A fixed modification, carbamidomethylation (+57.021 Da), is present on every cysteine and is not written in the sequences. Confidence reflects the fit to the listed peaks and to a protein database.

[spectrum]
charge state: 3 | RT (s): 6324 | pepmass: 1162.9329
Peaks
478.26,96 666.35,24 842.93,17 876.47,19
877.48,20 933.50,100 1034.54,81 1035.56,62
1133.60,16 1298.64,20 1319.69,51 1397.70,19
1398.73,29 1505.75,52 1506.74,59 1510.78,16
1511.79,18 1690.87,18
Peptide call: LAIQCAIDRQEVLDTAALGEGEVTGPITSPAYK
Match confidence: 90%
Modified residues: only the fixed ones
Mass error: +1.6 ppm
Share of listed intensity explained: 74%
Backbone bonds with an ion: 11 of 32
Observed mass: 3485.777 Da
Annotated peaks: y4 (478.26); y6 (666.35); y8 (876.47); y8 13C (877.48); y9 (933.50); y10 (1034.54); y11 (1133.60); b11 (1298.64); y13 (1319.69); b12 (1397.70); y15 (1505.75); b13 (1510.78); b13 13C (1511.79)

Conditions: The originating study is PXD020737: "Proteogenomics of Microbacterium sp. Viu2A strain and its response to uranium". organism=Microbacterium sp. Sample conditions: strain: Viu2A. Digestion enzyme: trypsin. Acquisition instrument: Q Exactive HF.